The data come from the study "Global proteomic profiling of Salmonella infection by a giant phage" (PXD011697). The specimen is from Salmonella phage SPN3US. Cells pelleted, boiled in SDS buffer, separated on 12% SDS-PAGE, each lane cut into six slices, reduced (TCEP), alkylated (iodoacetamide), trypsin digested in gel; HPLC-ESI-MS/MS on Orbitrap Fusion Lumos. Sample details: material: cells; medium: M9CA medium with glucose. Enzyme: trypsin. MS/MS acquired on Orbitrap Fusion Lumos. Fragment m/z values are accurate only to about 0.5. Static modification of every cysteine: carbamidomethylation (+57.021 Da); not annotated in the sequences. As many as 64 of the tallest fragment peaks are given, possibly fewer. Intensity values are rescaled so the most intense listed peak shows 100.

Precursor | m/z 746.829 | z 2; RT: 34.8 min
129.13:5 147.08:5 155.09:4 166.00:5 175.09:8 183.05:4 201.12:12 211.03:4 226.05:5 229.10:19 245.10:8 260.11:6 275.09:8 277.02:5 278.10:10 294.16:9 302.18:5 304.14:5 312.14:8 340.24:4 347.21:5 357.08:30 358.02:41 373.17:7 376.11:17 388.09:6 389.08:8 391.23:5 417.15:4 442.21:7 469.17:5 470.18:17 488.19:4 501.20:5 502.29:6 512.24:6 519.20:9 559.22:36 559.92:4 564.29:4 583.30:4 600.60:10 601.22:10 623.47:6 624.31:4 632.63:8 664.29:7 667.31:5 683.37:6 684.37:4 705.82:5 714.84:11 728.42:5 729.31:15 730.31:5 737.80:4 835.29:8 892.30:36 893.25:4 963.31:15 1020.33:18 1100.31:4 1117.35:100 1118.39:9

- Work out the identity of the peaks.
  175.09: y1+, 201.12: a2+, 211.03: b2-H2O+, 229.10: b2+, 304.14: y2+, 358.02: b3-H2O+, 376.11: b3+, 417.15: y3+, 512.24: b5-H2O+, 559.22: y11++ or y4-H2O+, 583.30: b6-H2O+, 601.22: b6+, 632.63: y12++, 664.29: y5+, 737.80: precursor-H2O++, 835.29: y7+, 892.30: y8+, 893.25: y8+ isotope, 963.31: y9+, 1020.33: y10+, 1100.31: y11-NH3+, 1117.35: y11+, 1118.39: y11+ isotope

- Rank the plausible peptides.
  * EVM(+15.99)PGAGGNSCLER | 99%

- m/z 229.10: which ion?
  At m/z 229.10 the ion is b2+, which denotes the first 2 residues (EV), charge 1+.

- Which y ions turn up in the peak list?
  y1, y2, y3, y5, y7, y8, y9, y10, y11 and y12.

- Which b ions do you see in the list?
  b2, b3 and b6.

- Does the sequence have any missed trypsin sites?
  No.